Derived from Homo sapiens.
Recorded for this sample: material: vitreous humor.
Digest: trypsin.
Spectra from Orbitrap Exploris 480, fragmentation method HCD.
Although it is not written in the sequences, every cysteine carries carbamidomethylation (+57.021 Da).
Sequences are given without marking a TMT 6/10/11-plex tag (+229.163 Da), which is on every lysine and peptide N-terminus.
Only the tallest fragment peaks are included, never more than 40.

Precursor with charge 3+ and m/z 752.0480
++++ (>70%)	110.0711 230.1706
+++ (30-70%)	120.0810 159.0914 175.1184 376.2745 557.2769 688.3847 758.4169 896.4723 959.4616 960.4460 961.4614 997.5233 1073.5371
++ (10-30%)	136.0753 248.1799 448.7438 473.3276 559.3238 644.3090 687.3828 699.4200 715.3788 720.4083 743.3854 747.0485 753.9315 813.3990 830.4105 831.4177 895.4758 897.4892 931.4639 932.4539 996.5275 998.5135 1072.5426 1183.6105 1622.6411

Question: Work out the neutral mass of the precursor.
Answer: (m/z − 1.00728) × 3 = 2253.122 Da.

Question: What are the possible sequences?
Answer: PDDSVSELWTHAQVVGER
Reliability: almost certain, 99%

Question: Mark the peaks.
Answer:
imm(H) 110.0711
imm(W) 159.0914
y1+ 175.1184
tag ion 230.1706
b3+ 557.2769
y5+ 559.3238
b4+ 644.3090
y6+ 687.3828
b5+ 743.3854
y7+ 758.4169
b6+ 830.4105
y8+ 895.4758
a7+ 931.4639
b7+ 959.4616
y9+ 996.5275
b8+ 1072.5426

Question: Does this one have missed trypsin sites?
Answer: None present.

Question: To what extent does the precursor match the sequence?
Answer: With a calculated m/z of 752.0482, the error comes to -0.3 ppm.

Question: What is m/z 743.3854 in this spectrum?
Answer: The ion b5+ accounts for m/z 743.3854: the first 5 residues (PDDSV), charge 1+.